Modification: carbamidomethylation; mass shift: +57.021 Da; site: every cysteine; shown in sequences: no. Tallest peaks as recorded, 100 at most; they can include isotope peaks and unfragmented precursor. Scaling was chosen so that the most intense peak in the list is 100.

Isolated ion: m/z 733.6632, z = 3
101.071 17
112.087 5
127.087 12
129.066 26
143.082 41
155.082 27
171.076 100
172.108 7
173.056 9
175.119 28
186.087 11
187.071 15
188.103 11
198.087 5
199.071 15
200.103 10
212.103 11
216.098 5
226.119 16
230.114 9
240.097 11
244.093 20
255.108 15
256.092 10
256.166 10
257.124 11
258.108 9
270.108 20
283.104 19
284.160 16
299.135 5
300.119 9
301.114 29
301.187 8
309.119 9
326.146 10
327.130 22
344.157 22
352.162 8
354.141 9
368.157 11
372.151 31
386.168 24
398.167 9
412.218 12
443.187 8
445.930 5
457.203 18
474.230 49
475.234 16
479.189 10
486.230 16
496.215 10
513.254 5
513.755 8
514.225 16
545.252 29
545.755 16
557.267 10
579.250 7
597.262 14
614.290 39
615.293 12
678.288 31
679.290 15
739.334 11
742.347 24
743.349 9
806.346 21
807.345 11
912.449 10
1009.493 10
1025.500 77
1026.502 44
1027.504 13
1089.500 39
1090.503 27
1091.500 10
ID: GDAGAPGAP[+15.9949]GSQGAP[+15.9949]GLQGM[+15.9949]P[+15.9949]GER [0.35]
Peak identities: Imm-Q = 101.071, Imm-R-NH3 = 112.087, b2+ = 173.056, y1+ = 175.119, internal AGA = 200.103, a3+ = 216.098, internal GAP = 226.119, internal P[+15.9949]GS-H2O = 240.097, b3+ = 244.093, internal QGA = 257.124, internal P[+15.9949]GS = 258.108, b4-H2O+ = 283.104, internal P[+15.9949]GL = 284.160, internal GAP[+15.9949]G = 299.135, internal P[+15.9949]GE = 300.119, b4+ = 301.114, y3-NH3+ = 344.157, b5-H2O+ = 354.141, b5+ = 372.151, internal P[+15.9949]GSQ = 386.168, internal P[+15.9949]GLQ = 412.218, internal P[+15.9949]GSQG = 443.187, y4-NH3+ = 457.203, y4+ = 474.230, y4+ isotope = 475.234, y10-CH4SO++ = 513.254, internal P[+15.9949]GSQGA = 514.225, y10++ = 545.252, y10++ isotope = 545.755, y5-CH4SO+ = 557.267, b8-H2O+ = 579.250, b8+ = 597.262, y6-CH4SO+ = 614.290, y6-CH4SO+ isotope = 615.293, y6+ = 678.288, y6+ isotope = 679.290, y7-CH4SO+ = 742.347, y7-CH4SO+ isotope = 743.349, y7+ = 806.346, y7+ isotope = 807.345, y9-CH4SO+ = 912.449, y10-CH4SO+ = 1025.500, y10-CH4SO+ isotope = 1026.502, y10-CH4SO+ 2nd isotope = 1027.504, y10+ = 1089.500, y10+ isotope = 1090.503, y10+ 2nd isotope = 1091.500

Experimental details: This one is from Homo sapiens. Human Achilles (energy storing) and anterior tibialis (positional) tendons from middle-aged and old donors were compared. Interfascicular matrix and fascicle regions were laser-captured separately for proteomics to test whether Achilles IFM is specialised and changes with ageing. Recorded for this sample: material: Achilles tendon; extract: interfascicular matrix (laser capture). enzyme=trypsin. The data come from Q Exactive.